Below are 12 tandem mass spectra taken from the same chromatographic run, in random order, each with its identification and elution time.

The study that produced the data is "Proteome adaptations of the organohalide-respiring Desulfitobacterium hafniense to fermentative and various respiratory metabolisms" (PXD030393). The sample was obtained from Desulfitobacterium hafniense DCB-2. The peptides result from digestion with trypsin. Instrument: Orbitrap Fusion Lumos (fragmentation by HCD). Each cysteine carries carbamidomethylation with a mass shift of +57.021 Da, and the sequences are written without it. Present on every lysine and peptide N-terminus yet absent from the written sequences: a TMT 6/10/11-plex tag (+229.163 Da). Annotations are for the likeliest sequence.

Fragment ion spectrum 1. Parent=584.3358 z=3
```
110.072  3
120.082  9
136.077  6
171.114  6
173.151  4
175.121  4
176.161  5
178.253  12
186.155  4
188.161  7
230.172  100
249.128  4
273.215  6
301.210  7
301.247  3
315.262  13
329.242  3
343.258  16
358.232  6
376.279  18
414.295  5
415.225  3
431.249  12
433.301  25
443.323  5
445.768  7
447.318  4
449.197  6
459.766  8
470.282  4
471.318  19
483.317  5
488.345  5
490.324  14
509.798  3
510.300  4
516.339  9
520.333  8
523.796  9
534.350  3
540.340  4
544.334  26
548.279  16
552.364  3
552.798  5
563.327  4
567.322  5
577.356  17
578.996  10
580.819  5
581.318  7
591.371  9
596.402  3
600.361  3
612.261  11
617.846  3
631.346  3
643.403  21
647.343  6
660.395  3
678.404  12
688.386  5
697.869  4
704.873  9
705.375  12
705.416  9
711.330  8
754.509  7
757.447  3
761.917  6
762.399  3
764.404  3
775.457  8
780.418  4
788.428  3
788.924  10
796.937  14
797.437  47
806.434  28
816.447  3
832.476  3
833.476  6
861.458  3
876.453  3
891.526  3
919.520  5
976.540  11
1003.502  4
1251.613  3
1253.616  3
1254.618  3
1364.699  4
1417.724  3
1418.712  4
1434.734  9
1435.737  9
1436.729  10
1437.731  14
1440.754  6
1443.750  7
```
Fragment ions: {"230.172": "tag ion", "806.434": "b(5)", "544.334": "b(3)", "433.301": "y(2)", "643.403": "b(4)", "376.279": "y(1)", "577.356": "y(4)", "431.249": "b(2)", "678.404": "y(5)", "976.540": "b(7)", "516.339": "a(3)", "520.333": "y(3)", "775.457": "y(6)", "919.520": "b(6)", "832.476": "y(7)", "788.428": "b(5)-H2O", "757.447": "y(6)-H2O", "891.526": "a(6)", "660.395": "y(5)-H2O"}
ID: SNIVM(+31.99)LGPTGSGK, 90%
RT (min): 80.6

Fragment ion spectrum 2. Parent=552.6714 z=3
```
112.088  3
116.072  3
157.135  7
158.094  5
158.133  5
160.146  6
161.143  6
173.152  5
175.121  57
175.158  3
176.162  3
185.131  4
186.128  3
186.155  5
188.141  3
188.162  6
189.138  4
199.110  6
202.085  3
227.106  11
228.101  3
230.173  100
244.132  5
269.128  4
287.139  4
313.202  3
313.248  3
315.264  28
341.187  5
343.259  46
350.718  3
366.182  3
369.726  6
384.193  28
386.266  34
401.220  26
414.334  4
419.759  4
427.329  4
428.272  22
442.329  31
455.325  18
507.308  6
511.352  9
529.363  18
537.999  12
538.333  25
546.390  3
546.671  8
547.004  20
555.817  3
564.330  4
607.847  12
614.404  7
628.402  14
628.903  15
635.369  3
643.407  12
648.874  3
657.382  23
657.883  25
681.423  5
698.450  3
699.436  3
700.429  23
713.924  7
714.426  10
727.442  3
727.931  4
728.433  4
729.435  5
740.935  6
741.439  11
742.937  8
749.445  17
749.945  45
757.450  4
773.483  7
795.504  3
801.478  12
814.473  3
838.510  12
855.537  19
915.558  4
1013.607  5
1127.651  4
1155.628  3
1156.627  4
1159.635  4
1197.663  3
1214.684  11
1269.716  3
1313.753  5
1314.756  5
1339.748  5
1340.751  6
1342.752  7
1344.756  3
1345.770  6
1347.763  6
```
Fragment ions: {"230.173": "tag ion", "175.121": "y(1)", "343.259": "b(1)", "442.329": "b(2)", "315.264": "a(1)", "384.193": "y(3)-NH3", "401.220": "y(3)", "657.883": "y(10)++ iso1", "657.382": "y(10)++", "700.429": "b(5)", "428.272": "y(5)++", "547.004": "precursor-NH3+++", "855.537": "y(5)", "529.363": "b(3)", "455.325": "PK internal", "628.903": "b(8)++ iso1", "628.402": "b(8)++", "838.510": "y(5)-NH3", "801.478": "b(6)", "607.847": "y(9)++", "643.407": "b(4)", "1214.684": "y(9)", "227.106": "PE internal", "511.352": "b(3)-H2O", "546.671": "precursor-H2O+++", "773.483": "a(6)", "199.110": "TP internal", "507.308": "y(7)++", "1314.756": "y(10) iso1", "1313.753": "y(10)", "681.423": "PKPE internal", "1013.607": "y(7)", "158.094": "y(1)-NH3", "414.334": "a(2)", "1127.651": "y(8)", "427.329": "PK-CO internal", "419.759": "y(5)-NH3++", "287.139": "y(2)-NH3", "564.330": "y(8)++", "648.874": "y(10)-NH3++", "202.085": "SN internal", "1197.663": "y(9)-NH3", "112.088": "imm(R-NH3)", "555.817": "y(8)-NH3++"}
ID: IVSNGTPKPER, 99%
RT (min): 58.4

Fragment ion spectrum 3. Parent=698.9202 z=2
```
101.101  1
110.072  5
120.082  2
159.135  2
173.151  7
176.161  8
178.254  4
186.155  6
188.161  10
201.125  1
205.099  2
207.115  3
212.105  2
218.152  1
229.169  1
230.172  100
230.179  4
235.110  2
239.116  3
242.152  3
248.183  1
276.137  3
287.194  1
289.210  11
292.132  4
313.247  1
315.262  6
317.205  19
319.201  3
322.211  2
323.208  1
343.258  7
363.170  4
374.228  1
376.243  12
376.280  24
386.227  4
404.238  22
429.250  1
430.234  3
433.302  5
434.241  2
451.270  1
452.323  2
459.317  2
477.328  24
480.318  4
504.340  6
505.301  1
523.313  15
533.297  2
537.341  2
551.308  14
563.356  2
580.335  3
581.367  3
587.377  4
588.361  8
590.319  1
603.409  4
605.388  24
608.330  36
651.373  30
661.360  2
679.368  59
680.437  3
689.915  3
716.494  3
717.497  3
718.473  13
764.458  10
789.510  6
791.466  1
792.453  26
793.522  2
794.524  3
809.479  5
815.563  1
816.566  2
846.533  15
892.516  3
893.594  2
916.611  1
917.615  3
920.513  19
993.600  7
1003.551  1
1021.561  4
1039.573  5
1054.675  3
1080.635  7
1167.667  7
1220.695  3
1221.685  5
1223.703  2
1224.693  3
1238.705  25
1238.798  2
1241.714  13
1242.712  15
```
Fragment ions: {"230.172": "tag ion", "679.368": "b(5)", "608.330": "b(4)", "651.373": "a(5)", "792.453": "b(6)", "477.328": "y(2)", "605.388": "y(3)", "376.280": "y(1)", "404.238": "b(2)", "317.205": "b(1)", "920.513": "b(7)", "523.313": "a(3)", "846.533": "y(6)", "551.308": "b(3)", "718.473": "y(4)", "376.243": "a(2)", "289.210": "a(1)", "764.458": "a(6)", "588.361": "y(3)-NH3", "1080.635": "y(8)", "993.600": "y(7)", "789.510": "y(5)", "292.132": "SFG internal", "1021.561": "b(8)", "386.227": "b(2)-H2O", "363.170": "SFGA internal", "587.377": "y(3)-H2O", "892.516": "a(7)", "689.915": "precursor-H2O++", "242.152": "IQ internal", "580.335": "a(4)", "207.115": "SF-CO internal", "276.137": "FGA internal", "533.297": "b(3)-H2O", "205.099": "FG internal", "120.082": "imm(F)", "459.317": "y(2)-H2O", "661.360": "b(5)-H2O", "235.110": "SF internal", "1003.551": "b(8)-H2O", "590.319": "b(4)-H2O"}
ID: SSFGAIQTK, 99%
RT (min): 73.2

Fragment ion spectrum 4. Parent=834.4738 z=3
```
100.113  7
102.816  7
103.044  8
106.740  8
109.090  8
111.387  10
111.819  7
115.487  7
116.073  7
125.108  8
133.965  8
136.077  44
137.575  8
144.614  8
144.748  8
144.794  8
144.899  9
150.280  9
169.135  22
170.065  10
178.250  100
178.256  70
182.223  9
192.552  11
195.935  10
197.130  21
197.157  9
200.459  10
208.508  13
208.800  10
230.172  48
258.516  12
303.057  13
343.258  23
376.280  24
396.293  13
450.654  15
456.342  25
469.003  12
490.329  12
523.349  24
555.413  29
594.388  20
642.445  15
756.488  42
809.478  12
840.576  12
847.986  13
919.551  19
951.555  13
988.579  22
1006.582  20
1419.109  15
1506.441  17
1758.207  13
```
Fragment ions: {"230.172": "tag ion", "136.077": "imm(Y)", "756.488": "b(5)", "555.413": "b(3)", "456.342": "b(2)", "376.280": "y(1)", "523.349": "y(2)", "343.258": "b(1)", "988.579": "b(7)-H2O", "594.388": "y(3)", "1006.582": "b(7)", "919.551": "b(6)", "642.445": "b(4)", "951.555": "y(7)", "809.478": "y(5)"}
ID: LIVSNYSYGGAPVAANTAFK, 99%
RT (min): 102.7

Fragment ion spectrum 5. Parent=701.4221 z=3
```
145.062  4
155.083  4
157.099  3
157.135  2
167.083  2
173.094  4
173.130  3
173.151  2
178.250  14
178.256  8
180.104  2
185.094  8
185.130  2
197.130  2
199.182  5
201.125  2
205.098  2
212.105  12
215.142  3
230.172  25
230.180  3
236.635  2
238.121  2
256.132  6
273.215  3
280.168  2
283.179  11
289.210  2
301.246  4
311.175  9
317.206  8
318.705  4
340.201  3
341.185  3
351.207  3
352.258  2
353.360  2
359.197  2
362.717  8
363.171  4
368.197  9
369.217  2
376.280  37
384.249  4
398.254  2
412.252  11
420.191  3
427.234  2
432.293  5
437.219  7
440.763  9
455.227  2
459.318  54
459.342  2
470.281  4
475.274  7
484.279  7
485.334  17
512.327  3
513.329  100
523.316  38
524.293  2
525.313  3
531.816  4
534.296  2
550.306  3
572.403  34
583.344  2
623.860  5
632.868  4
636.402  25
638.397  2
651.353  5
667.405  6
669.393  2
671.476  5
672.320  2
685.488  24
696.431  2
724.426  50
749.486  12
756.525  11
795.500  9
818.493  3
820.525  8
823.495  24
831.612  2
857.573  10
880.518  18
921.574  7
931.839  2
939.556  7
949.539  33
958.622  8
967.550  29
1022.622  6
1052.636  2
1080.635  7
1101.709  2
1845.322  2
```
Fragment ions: {"513.329": "b(3)", "459.318": "y(2)-CH4SO", "724.426": "b(6)", "523.316": "y(2)", "376.280": "y(1)", "572.403": "y(3)-CH4SO", "949.539": "b(9)-H2O", "967.550": "b(9)", "230.172": "tag ion", "636.402": "y(3)", "685.488": "y(4)-CH4SO", "823.495": "b(7)", "880.518": "b(8)", "485.334": "a(3)", "212.105": "PGG internal", "749.486": "y(4)", "756.525": "y(5)-CH4SO", "857.573": "y(6)-CH4SO", "795.500": "a(7)", "368.197": "PGGVG internal", "311.175": "VPGG internal", "958.622": "y(7)-CH4SO", "820.525": "y(5)", "317.206": "b(1)", "939.556": "a(9)", "921.574": "y(6)", "1080.635": "b(10)", "1022.622": "y(7)", "667.405": "b(5)", "155.083": "PG internal", "173.094": "TA internal", "145.062": "GS internal", "318.705": "y(3)++", "173.130": "SL-CO internal", "157.099": "GV internal", "215.142": "LT internal", "351.207": "PVPG internal", "696.431": "a(6)", "1052.636": "a(10)", "455.227": "PGGVGS internal", "185.130": "AL internal", "359.197": "GSLT internal", "289.210": "a(1)", "197.130": "PV internal", "201.125": "SL internal", "157.135": "AL-CO internal"}
ID: SPVPGGVGSLTTALIM(+15.99)K, 99%
RT (min): 107.9

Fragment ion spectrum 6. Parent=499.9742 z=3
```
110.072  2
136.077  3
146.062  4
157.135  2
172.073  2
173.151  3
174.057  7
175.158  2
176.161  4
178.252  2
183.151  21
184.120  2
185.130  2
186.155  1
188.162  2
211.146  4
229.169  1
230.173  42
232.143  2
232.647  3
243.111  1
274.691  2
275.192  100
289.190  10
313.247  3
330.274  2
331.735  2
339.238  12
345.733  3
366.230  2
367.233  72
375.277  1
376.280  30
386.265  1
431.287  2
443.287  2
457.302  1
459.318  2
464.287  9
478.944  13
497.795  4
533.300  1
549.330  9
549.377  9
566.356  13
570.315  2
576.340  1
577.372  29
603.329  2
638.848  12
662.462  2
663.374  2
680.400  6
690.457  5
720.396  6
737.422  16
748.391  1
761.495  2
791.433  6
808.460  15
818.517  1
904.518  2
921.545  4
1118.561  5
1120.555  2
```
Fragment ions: {"367.233": "b(1)", "230.173": "tag ion", "376.280": "y(1)", "577.372": "b(3)", "183.151": "PI-CO internal", "737.422": "y(4)", "808.460": "y(5)", "566.356": "y(2)", "339.238": "a(1)", "289.190": "b(3)++", "549.377": "a(3)", "464.287": "b(2)", "549.330": "y(2)-NH3", "680.400": "y(3)", "791.433": "y(5)-NH3", "720.396": "y(4)-NH3", "690.457": "b(4)", "921.545": "y(6)", "211.146": "PI internal", "232.647": "b(2)++", "345.733": "b(4)++", "172.073": "GN internal", "904.518": "y(6)-NH3", "662.462": "a(4)", "157.135": "IA-CO internal", "761.495": "b(5)", "184.120": "b(1)++", "185.130": "IA internal", "663.374": "y(3)-NH3", "110.072": "imm(H)", "243.111": "AGN internal", "818.517": "b(6)"}
ID: HPIIAGNW(+3.99)K, 90%
RT (min): 69.8

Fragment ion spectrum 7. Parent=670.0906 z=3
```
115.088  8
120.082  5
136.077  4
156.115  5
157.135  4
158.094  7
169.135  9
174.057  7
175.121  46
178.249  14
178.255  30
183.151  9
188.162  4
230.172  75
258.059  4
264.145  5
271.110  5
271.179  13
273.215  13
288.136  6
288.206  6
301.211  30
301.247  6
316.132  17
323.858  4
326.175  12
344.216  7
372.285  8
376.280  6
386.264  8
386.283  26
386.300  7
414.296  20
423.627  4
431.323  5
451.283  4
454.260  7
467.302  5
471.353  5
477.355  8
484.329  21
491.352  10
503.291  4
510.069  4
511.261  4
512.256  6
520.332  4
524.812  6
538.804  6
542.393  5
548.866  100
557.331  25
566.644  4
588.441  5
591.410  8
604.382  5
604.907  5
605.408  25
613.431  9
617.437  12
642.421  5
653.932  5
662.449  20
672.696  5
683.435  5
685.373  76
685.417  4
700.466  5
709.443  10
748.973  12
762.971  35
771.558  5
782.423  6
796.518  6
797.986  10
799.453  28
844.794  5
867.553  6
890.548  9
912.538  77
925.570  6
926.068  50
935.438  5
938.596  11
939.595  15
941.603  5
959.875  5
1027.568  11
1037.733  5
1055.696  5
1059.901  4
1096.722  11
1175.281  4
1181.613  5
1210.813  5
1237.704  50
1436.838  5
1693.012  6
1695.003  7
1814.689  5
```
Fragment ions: {"548.866": "b(6)++", "912.538": "y(7)", "685.373": "y(5)-NH3", "230.172": "tag ion", "1237.704": "y(10)", "175.121": "y(1)", "762.971": "b(9)++", "301.211": "b(1)", "799.453": "y(6)", "386.283": "b(3)++", "605.408": "b(7)++", "484.329": "y(4)", "414.296": "b(2)", "316.132": "PW(+31.99) internal", "273.215": "a(1)", "271.179": "y(2)-NH3", "326.175": "PLD internal", "1096.722": "b(6)", "1027.568": "y(8)", "491.352": "b(5)++", "797.986": "y(11)++", "386.300": "a(2)", "158.094": "y(1)-NH3", "512.256": "PW(+31.99)PV internal", "288.206": "y(2)", "288.136": "PW(+31.99)-CO internal", "782.423": "y(6)-NH3", "683.435": "KPLD internal", "653.932": "b(8)++", "771.558": "b(3)", "467.302": "y(4)-NH3", "471.353": "IK internal"}
ID: AIKPLDLPW(+31.99)PVLR, 90%
RT (min): 109.6

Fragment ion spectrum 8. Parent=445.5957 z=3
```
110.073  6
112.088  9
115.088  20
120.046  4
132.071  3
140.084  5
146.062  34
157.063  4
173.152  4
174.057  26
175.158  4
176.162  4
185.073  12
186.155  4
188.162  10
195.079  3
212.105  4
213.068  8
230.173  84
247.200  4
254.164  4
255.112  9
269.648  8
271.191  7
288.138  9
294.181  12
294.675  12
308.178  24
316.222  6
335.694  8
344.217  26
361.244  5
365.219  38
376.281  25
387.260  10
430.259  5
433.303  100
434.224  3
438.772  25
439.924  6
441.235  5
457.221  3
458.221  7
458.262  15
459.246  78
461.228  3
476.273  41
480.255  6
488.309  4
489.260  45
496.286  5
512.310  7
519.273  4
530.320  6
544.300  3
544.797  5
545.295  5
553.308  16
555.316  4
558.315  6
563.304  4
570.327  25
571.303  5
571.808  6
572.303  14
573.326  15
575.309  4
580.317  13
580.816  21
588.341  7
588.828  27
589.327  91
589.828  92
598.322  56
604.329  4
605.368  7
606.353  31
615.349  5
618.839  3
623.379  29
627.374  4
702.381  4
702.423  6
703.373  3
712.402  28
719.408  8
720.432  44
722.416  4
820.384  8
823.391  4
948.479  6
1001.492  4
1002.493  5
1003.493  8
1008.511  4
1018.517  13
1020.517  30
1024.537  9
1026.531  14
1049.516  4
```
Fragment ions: {"433.303": "y(2)", "230.173": "tag ion", "459.246": "b(2)", "598.322": "b(3)-NH3", "720.432": "y(4)", "606.353": "y(3)-NH3", "623.379": "y(3)", "712.402": "b(4)", "344.217": "b(1)", "438.772": "y(5)++", "376.281": "y(1)", "308.178": "b(3)++", "112.088": "imm(R-NH3)", "605.368": "y(3)-H2O", "702.423": "y(4)-H2O", "439.924": "precursor-NH3+++", "316.222": "a(1)", "480.255": "b(6)++", "430.259": "y(5)-NH3++", "496.286": "y(6)++", "441.235": "b(2)-H2O", "615.349": "b(3)"}
ID: NDRPW(+3.99)GK, 90%
RT (min): 56.5

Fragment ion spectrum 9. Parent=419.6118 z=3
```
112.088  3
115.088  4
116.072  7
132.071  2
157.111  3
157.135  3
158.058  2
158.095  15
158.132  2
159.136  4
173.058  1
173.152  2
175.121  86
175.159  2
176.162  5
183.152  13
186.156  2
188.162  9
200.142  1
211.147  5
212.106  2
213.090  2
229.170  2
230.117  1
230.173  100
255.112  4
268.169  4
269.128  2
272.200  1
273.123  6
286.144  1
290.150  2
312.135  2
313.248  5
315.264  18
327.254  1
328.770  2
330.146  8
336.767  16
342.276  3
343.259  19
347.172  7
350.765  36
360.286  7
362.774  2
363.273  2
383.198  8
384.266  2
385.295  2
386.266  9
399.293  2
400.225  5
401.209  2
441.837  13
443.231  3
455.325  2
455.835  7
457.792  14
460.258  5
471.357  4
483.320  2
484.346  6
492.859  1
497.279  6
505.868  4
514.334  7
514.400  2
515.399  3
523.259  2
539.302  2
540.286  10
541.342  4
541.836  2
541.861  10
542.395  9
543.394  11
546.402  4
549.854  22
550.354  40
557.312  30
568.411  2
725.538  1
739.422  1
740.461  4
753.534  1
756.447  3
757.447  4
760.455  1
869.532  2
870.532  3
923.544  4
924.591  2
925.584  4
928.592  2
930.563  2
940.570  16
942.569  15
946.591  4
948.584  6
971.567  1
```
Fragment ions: {"230.173": "tag ion", "175.121": "y(1)", "350.765": "b(2)++", "557.312": "y(5)", "343.259": "b(1)", "315.264": "a(1)", "158.095": "y(1)-NH3", "457.792": "y(6)++", "540.286": "y(5)-NH3", "541.861": "b(6)++", "383.198": "PLGD internal", "330.146": "y(3)-NH3", "347.172": "y(3)", "455.835": "b(4)++", "484.346": "b(5)++", "273.123": "y(2)-NH3", "460.258": "y(4)", "268.169": "PLG internal", "443.231": "y(4)-NH3", "112.088": "imm(R-NH3)", "157.111": "y(1)-H2O", "399.293": "b(3)++", "290.150": "y(2)", "539.302": "y(5)-H2O", "568.411": "KPL internal", "286.144": "LGD internal"}
ID: IKPLGDR, 99%
RT (min): 62.9

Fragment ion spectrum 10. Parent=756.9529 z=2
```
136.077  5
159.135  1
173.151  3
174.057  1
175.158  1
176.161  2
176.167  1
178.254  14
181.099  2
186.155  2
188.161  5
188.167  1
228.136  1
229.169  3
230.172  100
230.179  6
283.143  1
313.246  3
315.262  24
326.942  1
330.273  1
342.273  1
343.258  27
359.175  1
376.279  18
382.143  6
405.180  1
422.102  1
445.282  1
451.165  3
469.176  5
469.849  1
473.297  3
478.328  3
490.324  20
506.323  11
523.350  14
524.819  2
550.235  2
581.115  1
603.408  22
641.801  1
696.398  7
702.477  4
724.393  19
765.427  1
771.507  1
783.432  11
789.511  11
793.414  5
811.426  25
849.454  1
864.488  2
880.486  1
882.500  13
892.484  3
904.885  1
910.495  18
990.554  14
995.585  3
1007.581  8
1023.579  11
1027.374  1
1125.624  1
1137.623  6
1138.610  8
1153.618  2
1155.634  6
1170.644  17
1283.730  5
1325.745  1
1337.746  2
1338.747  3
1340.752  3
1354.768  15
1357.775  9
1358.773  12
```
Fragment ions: {"230.172": "tag ion", "343.258": "b(1)", "811.426": "b(4)", "315.262": "a(1)", "603.408": "y(3)", "490.324": "y(2)", "724.393": "b(3)", "910.495": "b(5)", "376.279": "y(1)", "1170.644": "y(7)", "990.554": "y(6)-NH3", "882.500": "a(5)", "1023.579": "b(6)", "783.432": "a(4)", "506.323": "b(2)", "789.511": "y(5)", "1007.581": "y(6)", "696.398": "a(3)", "1137.623": "b(7)", "382.143": "YW(+31.99) internal", "793.414": "b(4)-H2O", "469.176": "YW(+31.99)S internal", "136.077": "imm(Y)", "702.477": "y(4)", "892.484": "b(5)-H2O", "995.585": "a(6)", "451.165": "YW(+31.99)S-H2O internal", "473.297": "y(2)-NH3", "478.328": "a(2)", "1153.618": "y(7)-NH3", "405.180": "W(+31.99)SV internal", "771.507": "y(5)-H2O", "228.136": "LN internal"}
ID: IYW(+31.99)SVLNK, 90%
RT (min): 99.2

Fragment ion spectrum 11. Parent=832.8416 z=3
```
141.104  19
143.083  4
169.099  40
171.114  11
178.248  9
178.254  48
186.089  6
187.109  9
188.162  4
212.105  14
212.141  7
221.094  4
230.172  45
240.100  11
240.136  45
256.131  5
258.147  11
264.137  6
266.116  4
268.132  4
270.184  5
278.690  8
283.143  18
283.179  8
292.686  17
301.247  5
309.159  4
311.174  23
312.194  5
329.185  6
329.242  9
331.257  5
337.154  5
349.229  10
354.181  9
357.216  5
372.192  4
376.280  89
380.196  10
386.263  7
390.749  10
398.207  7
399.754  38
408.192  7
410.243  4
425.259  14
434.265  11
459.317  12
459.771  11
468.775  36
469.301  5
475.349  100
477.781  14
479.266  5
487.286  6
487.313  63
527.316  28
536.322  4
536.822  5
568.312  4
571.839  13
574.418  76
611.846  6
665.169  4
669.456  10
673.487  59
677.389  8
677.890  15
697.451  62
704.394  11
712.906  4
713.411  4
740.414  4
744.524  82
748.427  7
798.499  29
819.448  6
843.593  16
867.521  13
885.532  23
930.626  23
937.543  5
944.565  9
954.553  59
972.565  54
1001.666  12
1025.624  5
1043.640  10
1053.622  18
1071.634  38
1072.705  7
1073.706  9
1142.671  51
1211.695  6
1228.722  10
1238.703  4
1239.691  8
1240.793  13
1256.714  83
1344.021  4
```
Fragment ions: {"475.349": "y(2)", "376.280": "y(1)", "1256.714": "b(11)", "744.524": "y(5)", "574.418": "y(3)", "487.313": "b(3)", "697.451": "b(5)", "954.553": "b(8)-H2O", "673.487": "y(4)", "972.565": "b(8)", "1142.671": "b(10)", "230.172": "tag ion", "240.136": "PAA internal", "169.099": "PA internal", "1071.634": "b(9)", "798.499": "b(6)", "311.174": "PAAA internal", "930.626": "y(7)", "885.532": "b(7)", "141.104": "PA-CO internal", "283.143": "ANP internal", "1053.622": "b(9)-H2O", "843.593": "y(6)", "212.105": "NP internal", "867.521": "b(7)-H2O", "1240.793": "y(11)", "1001.666": "y(8)", "459.317": "a(3)", "258.147": "SVA internal", "171.114": "VA internal", "1043.640": "a(9)", "669.456": "a(5)", "1228.722": "a(11)", "187.109": "SV internal", "354.181": "ANPA internal", "944.565": "a(8)", "1073.706": "y(9) iso1", "329.242": "b(1)", "1239.691": "b(11)-NH3", "1072.705": "y(9)", "386.263": "b(2)", "398.207": "PAAAS internal", "329.185": "AASV internal", "186.089": "AN internal", "301.247": "a(1)", "270.184": "VAV internal", "469.301": "b(3)-H2O", "357.216": "SVAV internal", "312.194": "TPL internal", "256.131": "GTP internal", "372.192": "SVAN internal", "143.083": "AA internal", "1238.703": "b(11)-H2O"}
ID: VGTPLTSSVANPAAASVAVVVK, 99%
RT (min): 105.9

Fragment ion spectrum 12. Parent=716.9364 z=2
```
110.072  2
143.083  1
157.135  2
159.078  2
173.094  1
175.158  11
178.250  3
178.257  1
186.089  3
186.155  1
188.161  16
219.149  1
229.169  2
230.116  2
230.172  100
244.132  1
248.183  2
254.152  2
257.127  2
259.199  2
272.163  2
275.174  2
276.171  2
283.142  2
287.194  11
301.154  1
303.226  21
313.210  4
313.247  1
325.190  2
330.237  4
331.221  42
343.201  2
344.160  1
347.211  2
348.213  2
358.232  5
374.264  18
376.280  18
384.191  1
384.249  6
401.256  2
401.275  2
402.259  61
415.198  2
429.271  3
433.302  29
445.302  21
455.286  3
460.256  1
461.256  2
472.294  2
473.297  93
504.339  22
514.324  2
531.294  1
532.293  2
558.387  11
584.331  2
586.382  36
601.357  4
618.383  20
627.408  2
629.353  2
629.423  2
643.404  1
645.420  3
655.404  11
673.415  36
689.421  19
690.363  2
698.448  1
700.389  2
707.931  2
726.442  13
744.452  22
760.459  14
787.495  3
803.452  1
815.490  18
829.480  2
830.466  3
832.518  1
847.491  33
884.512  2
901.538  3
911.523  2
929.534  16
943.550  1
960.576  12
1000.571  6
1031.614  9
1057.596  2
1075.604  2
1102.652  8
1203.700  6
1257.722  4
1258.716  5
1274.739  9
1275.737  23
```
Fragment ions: {"230.172": "tag ion", "473.297": "b(3)", "402.259": "b(2)", "331.221": "b(1)", "673.415": "b(5)", "586.382": "b(4)", "847.491": "y(7)", "433.302": "y(2)", "504.339": "y(3)", "744.452": "b(6)", "303.226": "a(1)", "445.302": "a(3)", "618.383": "y(4)", "689.421": "y(5)", "374.264": "a(2)", "815.490": "b(7)", "376.280": "y(1)", "929.534": "b(8)", "760.459": "y(6)", "726.442": "b(6)-H2O", "960.576": "y(8)", "558.387": "a(4)", "655.404": "b(5)-H2O", "1031.614": "y(9)", "1102.652": "y(10)", "384.249": "b(2)-H2O", "1000.571": "b(9)", "601.357": "y(4)-NH3", "830.466": "y(7)-NH3", "901.538": "a(8)", "645.420": "a(5)", "186.089": "AN internal", "455.286": "b(3)-H2O", "787.495": "a(7)", "1057.596": "b(10)", "707.931": "precursor-H2O++", "829.480": "y(7)-H2O", "254.152": "AIS-H2O internal", "272.163": "AIS internal", "159.078": "SA internal", "343.201": "AAIS internal", "230.116": "SAA internal", "257.127": "AAN internal", "911.523": "b(8)-H2O", "943.550": "y(8)-NH3", "143.083": "AA internal", "344.160": "SAAN internal"}
ID: TAAISAANAGK, 99%
RT (min): 63.4